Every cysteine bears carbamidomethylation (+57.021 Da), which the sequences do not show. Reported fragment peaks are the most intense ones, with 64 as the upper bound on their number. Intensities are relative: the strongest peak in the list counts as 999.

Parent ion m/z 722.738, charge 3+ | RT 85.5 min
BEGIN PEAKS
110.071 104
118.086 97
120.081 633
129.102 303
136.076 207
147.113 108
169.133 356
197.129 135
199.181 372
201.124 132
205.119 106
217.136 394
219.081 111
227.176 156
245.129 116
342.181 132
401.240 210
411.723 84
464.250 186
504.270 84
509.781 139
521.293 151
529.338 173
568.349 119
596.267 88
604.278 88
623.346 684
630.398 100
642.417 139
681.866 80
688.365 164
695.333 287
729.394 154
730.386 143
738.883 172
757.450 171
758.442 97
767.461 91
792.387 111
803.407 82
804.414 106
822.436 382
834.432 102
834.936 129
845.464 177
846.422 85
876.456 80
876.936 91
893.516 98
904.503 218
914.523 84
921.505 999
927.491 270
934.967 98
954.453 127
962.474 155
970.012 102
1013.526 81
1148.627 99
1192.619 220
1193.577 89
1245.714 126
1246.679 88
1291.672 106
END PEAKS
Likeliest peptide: LILSEHEVPPFFDLKPVSV, probability 0.99
Calculated mass: 2165.1772 Da; Matched intensity: 55%; From protein: Titin (Ttn, A2ASS6); Location: 8091-8109; Termini: one end was not made by the enzyme; Order not fixed by the main ion series: L3-E7, P10-F11, P16-V17
Identified fragments: b8 (921.51), y11²⁺ (623.35), F immonium (120.08), int(PF-CO) (217.14), b7 (822.44), a2 (199.18), int(VP-CO) (169.13), y8 (904.50), y4 (401.24), y5 (529.34), y7 (757.45), b2 (227.18), b9²⁺ (509.78), y6 (642.42), int(VP) (197.13), int(PPF) (342.18), int(LS) (201.12), int(PF) (245.13), b7-H2O (804.41), y2 (205.12), H immonium (110.07), y10 (1148.63), y1 (118.09), int(PPFFD) (604.28), b7²⁺ (411.72)

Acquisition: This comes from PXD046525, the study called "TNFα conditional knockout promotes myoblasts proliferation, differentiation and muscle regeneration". Sample species: Mus musculus. Conditions of this sample: material: primary myoblasts; genotype: floxed control (Tnf flox); time: 2 days differentiation; extract: nuclear protein fraction. Cleavage enzyme: trypsin. Setup: Orbitrap Exploris 480, HCD.